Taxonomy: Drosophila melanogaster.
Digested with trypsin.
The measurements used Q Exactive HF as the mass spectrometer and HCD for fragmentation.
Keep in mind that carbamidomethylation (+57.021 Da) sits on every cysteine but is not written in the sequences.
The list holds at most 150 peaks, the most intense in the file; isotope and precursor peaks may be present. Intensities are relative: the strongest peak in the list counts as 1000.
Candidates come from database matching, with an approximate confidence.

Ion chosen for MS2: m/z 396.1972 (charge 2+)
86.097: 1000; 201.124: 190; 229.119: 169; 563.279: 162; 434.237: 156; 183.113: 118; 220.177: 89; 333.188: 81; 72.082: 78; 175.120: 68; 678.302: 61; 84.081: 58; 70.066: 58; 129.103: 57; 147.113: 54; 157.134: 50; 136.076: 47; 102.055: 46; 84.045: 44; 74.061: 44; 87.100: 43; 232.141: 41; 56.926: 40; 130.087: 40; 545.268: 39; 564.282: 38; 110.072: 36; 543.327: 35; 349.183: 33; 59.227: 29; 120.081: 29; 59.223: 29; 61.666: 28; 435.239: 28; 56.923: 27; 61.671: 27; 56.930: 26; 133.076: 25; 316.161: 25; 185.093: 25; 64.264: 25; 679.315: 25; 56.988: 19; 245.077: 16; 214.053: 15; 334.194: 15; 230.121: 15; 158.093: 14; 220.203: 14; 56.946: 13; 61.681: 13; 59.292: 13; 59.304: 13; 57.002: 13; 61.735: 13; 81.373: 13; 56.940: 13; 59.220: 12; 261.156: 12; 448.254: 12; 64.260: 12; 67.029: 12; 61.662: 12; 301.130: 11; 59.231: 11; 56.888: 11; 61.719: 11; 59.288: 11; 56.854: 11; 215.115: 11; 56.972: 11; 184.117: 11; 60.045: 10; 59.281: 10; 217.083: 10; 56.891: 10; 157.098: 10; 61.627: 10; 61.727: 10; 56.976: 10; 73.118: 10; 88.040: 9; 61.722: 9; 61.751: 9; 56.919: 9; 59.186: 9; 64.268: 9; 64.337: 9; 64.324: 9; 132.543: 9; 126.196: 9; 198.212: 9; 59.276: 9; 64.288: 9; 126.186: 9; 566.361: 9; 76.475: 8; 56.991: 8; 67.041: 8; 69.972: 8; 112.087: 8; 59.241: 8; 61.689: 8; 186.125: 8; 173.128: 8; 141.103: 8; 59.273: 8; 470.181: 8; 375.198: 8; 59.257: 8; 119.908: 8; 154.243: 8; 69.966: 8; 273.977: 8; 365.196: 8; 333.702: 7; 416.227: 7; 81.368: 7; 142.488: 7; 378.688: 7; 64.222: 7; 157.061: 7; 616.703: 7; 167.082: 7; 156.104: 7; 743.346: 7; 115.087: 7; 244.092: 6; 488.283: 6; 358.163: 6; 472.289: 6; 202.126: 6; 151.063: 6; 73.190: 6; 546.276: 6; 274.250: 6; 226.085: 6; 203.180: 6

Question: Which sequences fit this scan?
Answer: LDETTGR (confidence 0.99)

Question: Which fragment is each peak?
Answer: 175.120: y1 +R, 232.141: y2 +G, 333.188: y3 +T, 434.237: y4 +T, 563.279: y5 +E, 678.302: y6 +D, 229.119: b2 +LD, 358.163: b3 +E, 158.093: y1-17, 215.115: y2-17, 316.161: y3-17, 416.227: y4-18, 545.268: y5-18, 201.124: a2, 217.083: int(DE-28), 245.077: int(DE), 74.061: T immonium, 84.045: E-18 immonium, 86.097: L/I immonium, 88.040: D immonium, 102.055: E immonium, 112.087: R-17 immonium, 87.100: L/I immonium iso1, 202.126: a2 iso1, 230.121: b2 iso1, 334.194: y3 iso1, 435.239: y4 iso1, 546.276: y5-18 iso1, 564.282: y5 iso1

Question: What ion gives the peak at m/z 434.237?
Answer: Ion: y4. m/z: 434.237. Corresponds to the last 4 residues (TTGR), charge 1+.

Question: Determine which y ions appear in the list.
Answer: y1, y2, y3, y4, y5 and y6.